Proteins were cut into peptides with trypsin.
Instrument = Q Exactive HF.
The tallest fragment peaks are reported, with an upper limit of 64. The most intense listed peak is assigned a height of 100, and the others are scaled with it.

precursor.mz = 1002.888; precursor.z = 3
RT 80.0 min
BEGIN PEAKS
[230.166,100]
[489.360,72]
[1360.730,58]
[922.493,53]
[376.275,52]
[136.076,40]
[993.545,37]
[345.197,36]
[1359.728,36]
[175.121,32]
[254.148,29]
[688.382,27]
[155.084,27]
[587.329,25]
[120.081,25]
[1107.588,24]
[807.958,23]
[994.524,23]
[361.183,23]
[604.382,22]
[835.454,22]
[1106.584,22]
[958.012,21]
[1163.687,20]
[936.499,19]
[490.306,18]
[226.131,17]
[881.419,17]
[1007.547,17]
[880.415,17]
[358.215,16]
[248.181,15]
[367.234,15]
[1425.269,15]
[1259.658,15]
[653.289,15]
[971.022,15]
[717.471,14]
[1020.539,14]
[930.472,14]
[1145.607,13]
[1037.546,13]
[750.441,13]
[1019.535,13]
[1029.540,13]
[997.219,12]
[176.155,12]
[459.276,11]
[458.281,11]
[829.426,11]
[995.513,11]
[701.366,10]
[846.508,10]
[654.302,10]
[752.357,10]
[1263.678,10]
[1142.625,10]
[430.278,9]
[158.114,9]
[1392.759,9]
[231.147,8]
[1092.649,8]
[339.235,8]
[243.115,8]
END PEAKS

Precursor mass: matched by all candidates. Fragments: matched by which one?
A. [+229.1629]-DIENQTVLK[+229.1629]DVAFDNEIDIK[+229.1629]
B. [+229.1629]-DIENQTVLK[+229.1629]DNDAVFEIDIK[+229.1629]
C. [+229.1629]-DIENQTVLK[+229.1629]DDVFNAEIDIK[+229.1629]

Answer: B

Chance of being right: 0.99
Fragment ions: {"489.360": "y2", "922.493": "b12²⁺", "376.275": "y1", "345.197": "b1", "587.329": "b3", "120.081": "immonium F", "807.958": "b10²⁺", "604.382": "y3", "958.012": "b13²⁺", "1163.687": "y8", "1007.547": "b14²⁺", "1259.658": "b18²⁺", "717.471": "y4", "930.472": "b6", "1145.607": "b16²⁺", "750.441": "b9²⁺", "1029.540": "b7", "997.219": "p-NH3³⁺", "458.281": "b2", "829.426": "b5", "701.366": "b4", "846.508": "y5", "1142.625": "b8", "1392.759": "y10", "1092.649": "y7"}